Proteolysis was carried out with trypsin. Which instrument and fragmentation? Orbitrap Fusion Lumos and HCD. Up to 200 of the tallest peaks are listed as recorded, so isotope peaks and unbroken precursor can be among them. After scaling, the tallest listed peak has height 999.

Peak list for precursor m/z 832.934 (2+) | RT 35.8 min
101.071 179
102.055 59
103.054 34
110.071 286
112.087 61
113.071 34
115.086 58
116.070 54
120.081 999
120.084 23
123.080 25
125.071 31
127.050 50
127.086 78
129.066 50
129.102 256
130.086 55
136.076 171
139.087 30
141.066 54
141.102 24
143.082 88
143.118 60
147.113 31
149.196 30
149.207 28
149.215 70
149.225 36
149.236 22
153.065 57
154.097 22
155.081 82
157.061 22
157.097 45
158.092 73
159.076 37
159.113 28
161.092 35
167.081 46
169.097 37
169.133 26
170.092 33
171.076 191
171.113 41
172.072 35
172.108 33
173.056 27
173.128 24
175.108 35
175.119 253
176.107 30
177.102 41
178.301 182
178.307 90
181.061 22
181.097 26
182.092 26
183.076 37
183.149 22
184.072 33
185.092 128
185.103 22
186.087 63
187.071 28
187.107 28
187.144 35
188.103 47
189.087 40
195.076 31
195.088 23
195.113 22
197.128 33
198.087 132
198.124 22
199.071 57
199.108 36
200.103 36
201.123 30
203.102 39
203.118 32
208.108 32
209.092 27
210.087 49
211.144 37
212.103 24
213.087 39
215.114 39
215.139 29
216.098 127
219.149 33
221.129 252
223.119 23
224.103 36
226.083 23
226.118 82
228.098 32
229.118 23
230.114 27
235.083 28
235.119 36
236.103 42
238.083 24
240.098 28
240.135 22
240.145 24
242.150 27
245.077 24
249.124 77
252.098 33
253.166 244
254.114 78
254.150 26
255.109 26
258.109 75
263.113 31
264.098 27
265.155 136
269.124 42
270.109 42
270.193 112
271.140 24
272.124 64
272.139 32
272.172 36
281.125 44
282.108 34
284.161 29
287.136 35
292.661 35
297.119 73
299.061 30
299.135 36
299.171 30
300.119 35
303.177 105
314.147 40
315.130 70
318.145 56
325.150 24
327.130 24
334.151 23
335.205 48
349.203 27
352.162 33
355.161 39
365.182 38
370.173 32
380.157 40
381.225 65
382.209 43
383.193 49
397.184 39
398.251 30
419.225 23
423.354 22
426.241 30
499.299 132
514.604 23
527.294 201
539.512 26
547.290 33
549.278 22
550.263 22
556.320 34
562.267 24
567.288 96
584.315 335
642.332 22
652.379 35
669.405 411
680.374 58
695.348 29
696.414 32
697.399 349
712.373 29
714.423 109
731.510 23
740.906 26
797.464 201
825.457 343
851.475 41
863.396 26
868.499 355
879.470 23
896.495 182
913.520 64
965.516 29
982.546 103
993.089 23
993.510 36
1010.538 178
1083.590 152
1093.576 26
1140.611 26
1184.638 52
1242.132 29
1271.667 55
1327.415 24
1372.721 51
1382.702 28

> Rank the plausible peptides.
1) LRQEGIQANTTSTFV | 0.99

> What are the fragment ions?
  120.081 imm F
  669.405 a_6
  868.499 a_8
  697.399 b_6
  825.457 b_7
  584.315 b_5
  253.166 b_2-NH3
  797.464 a_7
  527.294 b_4
  896.495 b_8
  101.071 imm Q
  1010.538 b_9
  265.155 y_2
  499.299 a_4
  270.193 b_2
  982.546 a_9
  567.288 b_5-NH3
  297.119 QEG-H2O internal
  315.130 QEG internal
  381.225 b_3-NH3
  112.087 imm R-NH3
  102.055 imm E
  680.374 b_6-NH3
  269.124 ANT-H2O internal
  314.147 QAN internal
  993.510 b_9-NH3
  287.136 ANT internal
  556.320 a_5
  547.290 b_10-H2O^2+
  398.251 b_3
  299.171 GIQ internal
  1382.702 b_13-H2O
  1093.576 b_10-H2O
  879.470 b_8-NH3

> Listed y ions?
y2.

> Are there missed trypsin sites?
Missed after R2; count 1.

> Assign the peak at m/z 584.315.
The signal at m/z 584.315 corresponds to b_5, namely the first 5 residues (LRQEG), charge 1+.

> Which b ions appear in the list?
b2, b3, b4, b5, b6, b7, b8 and b9.